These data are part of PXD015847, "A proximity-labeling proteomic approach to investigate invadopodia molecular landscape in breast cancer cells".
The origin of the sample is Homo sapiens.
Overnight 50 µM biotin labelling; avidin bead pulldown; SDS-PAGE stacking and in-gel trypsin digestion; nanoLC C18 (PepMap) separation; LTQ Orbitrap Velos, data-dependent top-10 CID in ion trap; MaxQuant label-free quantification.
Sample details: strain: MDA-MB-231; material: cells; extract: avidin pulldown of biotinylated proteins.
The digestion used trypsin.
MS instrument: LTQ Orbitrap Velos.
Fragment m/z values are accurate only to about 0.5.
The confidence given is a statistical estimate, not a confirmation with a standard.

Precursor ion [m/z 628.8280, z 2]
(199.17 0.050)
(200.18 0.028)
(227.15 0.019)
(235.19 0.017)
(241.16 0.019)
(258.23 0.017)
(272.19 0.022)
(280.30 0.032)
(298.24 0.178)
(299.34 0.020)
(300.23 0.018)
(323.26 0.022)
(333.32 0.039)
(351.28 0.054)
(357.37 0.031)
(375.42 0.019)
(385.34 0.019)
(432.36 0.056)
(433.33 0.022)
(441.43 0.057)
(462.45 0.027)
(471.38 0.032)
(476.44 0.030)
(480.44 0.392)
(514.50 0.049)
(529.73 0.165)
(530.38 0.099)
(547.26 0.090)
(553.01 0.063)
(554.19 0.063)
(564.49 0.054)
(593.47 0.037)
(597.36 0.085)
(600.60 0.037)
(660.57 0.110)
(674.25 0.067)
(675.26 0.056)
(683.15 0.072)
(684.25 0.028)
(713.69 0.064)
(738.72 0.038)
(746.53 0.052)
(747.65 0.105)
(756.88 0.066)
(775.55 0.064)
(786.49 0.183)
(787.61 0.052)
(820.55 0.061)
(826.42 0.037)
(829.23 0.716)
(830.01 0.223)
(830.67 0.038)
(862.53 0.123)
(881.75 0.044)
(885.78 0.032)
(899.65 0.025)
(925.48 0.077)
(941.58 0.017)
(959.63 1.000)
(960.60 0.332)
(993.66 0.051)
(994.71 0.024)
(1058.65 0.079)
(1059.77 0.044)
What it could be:
#1 TPVPSDID[Carbamidomethyl]ISR	70%
#2 anything else	30%
Neutral mass: 1255.641 Da
Peak identities: y8 959.63, y8++ 480.44, y8 isotope 960.60, b3 298.24, y9++ 529.73, y7 862.53, y5 660.57, y4 547.26, b6 597.36, y9 1058.65, y6 775.55, b2 199.17, y9 isotope 1059.77, b3-H2O 280.30, y3-H2O 357.37, y3 375.42, y8-H2O 941.58